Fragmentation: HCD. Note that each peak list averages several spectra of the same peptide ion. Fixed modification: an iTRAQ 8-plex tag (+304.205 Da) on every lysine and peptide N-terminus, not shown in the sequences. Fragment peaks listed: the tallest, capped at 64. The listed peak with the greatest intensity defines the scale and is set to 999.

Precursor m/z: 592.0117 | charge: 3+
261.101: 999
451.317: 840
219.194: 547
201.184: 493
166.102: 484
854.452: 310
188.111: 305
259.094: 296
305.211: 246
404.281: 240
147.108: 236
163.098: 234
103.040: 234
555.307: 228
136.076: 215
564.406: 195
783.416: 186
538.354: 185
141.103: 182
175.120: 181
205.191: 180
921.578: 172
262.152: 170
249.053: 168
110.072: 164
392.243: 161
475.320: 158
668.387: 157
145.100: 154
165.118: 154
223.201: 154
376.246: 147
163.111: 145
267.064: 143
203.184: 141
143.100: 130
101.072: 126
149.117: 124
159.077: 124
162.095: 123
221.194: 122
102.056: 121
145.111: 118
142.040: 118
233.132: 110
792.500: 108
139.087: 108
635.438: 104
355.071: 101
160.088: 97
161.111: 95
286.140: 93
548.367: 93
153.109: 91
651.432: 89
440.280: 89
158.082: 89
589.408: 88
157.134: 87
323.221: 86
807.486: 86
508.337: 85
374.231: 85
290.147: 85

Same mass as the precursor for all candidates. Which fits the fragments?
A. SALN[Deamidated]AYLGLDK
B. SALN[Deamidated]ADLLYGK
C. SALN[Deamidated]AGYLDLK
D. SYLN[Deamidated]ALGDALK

Candidate D.

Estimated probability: 99%
Marked peaks: 136.076 [Y immonium] | 286.140 [internal LGD] | 305.211 [whole tag] | 392.243 [b1] | 451.317 [y1] | 555.307 [b2] | 564.406 [y2] | 635.438 [y3] | 668.387 [b3] | 783.416 [b4] | 807.486 [y5] | 854.452 [b5]